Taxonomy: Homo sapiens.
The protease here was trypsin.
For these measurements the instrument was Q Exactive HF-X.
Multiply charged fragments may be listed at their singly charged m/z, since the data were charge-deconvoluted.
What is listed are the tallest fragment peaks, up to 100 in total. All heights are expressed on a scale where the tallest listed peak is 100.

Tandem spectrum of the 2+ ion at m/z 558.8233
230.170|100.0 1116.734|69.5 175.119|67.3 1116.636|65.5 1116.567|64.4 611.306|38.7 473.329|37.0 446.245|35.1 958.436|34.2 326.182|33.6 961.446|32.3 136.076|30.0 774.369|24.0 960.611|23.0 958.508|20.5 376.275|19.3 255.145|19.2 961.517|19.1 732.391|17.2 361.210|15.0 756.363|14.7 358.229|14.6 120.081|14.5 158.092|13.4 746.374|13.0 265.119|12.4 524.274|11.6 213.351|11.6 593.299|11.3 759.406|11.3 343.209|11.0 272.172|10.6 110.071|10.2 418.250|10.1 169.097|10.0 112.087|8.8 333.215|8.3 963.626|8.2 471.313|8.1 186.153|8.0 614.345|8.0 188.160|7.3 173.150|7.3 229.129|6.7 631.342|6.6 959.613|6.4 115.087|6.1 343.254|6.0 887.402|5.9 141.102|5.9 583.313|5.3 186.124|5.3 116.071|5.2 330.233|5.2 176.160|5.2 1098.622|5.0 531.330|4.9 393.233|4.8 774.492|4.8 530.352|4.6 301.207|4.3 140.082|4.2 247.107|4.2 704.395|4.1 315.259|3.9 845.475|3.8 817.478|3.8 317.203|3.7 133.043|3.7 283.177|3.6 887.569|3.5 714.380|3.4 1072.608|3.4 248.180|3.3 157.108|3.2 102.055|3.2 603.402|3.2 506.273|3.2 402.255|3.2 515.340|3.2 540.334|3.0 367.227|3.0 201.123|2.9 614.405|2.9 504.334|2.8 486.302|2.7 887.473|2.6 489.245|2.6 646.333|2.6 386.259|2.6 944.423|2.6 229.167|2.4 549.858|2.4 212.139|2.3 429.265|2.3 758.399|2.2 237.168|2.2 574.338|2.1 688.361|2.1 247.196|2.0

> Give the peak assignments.
y1: 175.12
y2: 272.17
y4: 486.30
y5: 646.33
b1: 358.23
b2: 471.31
b3: 631.34
b4: 732.39
b5: 845.48
y1-H2O: 157.11
y1-NH3: 158.09
y2-NH3: 255.15
b4-H2O: 714.38
a1: 330.23
a4: 704.40
a5: 817.48
parent: 1116.64
R-NH3 immonium: 112.09
C(cam) immonium: 133.04
tag ion: 230.17

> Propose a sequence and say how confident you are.
1) (tmt)-QLC(cam)TIPR (95%)

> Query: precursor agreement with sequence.
The m/z should be 558.8235 in theory, so the error is -0.3 ppm.

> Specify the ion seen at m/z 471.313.
The annotation at m/z 471.313 is b2, which stands for the first 2 residues (QL), charge 1+.

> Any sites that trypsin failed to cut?
No missed sites.